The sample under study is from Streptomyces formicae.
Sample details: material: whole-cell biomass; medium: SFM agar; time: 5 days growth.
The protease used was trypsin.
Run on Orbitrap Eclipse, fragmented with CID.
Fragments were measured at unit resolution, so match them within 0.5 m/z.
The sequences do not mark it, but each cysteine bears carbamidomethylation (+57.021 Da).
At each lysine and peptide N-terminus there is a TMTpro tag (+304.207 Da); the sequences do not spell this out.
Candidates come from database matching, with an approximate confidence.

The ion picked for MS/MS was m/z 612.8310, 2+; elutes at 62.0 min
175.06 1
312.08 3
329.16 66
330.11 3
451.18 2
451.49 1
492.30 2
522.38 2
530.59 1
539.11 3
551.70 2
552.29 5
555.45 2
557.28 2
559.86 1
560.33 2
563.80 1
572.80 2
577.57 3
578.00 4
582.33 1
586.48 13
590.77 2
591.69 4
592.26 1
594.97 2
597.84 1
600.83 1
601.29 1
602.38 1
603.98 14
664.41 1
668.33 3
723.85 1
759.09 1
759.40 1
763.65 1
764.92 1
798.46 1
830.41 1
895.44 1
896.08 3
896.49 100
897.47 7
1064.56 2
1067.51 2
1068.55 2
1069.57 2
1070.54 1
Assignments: 329.16 -> y3; 557.28 -> y5; 896.49 -> b5; 312.08 -> y3-NH3; 603.98 -> precursor-H2O++; 897.47 -> b5 M+1
Assignment: SFELDPGR
Match probability: 90%
Modifications: only the fixed ones; Chemical formula: C48[13C]7H86N12[15N]2O17; Monoisotopic mass: 1223.6471 Da; Error: +0.3 ppm; Neutral mass: 1223.647 Da; Order not shown by the fragments: S1-E3, L4-D5, P6-R8